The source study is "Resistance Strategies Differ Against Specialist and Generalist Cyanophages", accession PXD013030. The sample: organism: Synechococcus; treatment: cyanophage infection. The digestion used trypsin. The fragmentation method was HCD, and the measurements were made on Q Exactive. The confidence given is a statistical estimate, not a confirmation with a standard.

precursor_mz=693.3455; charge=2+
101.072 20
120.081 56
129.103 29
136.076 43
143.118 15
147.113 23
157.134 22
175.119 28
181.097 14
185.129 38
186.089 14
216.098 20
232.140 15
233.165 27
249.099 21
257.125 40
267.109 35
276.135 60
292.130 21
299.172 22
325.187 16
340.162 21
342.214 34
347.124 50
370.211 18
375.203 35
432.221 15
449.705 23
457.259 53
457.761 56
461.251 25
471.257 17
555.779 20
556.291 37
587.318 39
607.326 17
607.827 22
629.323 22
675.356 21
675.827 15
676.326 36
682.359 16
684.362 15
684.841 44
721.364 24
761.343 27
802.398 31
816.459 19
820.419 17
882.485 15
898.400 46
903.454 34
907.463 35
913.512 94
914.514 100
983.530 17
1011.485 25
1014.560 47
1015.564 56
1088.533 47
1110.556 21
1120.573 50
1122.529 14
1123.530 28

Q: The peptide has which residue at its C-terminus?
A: R (arginine).

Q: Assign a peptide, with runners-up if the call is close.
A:
#1 FQVLHDVDAEGR (prob. 99%)

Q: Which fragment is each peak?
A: 175.119 (y1 +R); 232.140 (y2 +G); 432.221 (y4 +AE); 761.343 (y7 +DVD); 898.400 (y8 +H); 449.705 (y8^2); 1011.485 (y9 +L); 1110.556 (y10 +V); 555.779 (y10^2); 276.135 (b2 +FQ); 375.203 (b3 +V); 471.257 (b4-NH3); 101.072 (Imm-Q); 120.081 (Imm-F)

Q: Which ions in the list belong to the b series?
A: b2 and b3.